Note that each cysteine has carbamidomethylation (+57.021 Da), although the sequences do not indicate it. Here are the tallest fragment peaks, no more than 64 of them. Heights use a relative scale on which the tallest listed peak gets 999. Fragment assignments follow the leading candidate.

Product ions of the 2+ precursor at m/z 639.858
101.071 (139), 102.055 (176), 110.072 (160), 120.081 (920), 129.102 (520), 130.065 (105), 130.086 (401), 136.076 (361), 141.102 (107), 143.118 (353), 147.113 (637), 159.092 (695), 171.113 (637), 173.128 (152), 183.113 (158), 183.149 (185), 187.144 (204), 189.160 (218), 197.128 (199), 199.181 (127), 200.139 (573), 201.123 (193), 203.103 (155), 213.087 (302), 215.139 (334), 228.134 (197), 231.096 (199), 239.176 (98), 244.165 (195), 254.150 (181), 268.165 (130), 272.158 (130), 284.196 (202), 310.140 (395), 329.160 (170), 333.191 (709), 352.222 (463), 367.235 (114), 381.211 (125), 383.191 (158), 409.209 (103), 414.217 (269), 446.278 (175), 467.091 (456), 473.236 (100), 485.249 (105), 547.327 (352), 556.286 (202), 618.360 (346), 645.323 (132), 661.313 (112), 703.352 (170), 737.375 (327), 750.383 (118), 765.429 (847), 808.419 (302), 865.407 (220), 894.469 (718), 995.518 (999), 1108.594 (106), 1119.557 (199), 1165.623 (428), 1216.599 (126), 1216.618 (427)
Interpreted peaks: 102.055 imm E | 120.081 imm F | 129.102 y1-H2O | 130.086 y1-NH3 | 143.118 a2 | 147.113 y1 | 159.092 imm W | 171.113 b2 | 187.144 internal LT-CO | 197.128 internal LT-H2O | 203.103 internal TE-CO | 213.087 internal TE-H2O | 215.139 internal LT | 231.096 internal TE | 254.150 internal GLT-H2O | 272.158 internal GLT | 284.196 b3 | 333.191 y2 | 367.235 b4-H2O | 446.278 y3 | 547.327 y4 | 618.360 y5 | 765.429 y6 | 894.469 y7 | 995.518 y8 | 1108.594 y9 | 1165.623 y10
Proposed peptide: LGLTEFATLWK (99%)
Modified residues: none
Theoretical neutral mass: 1277.7020 Da
Backbone bonds with an ion: 10 of 10
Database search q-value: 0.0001
Protein's organism: Danio rerio
Precursor neutral mass: 1277.701 Da
Order not fixed by the main ion series: none

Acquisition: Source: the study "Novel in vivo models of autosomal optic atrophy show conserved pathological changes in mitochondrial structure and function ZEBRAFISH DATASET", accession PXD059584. Organism(s): Danio rerio. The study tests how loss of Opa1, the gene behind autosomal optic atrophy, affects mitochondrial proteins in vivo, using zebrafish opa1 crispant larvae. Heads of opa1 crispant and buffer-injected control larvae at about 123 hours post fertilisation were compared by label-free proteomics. The sample: material: larval heads. The enzyme used for digestion was trypsin. Data acquired on Q Exactive. Multiply charged fragments may be listed at their singly charged m/z, since the data were charge-deconvoluted.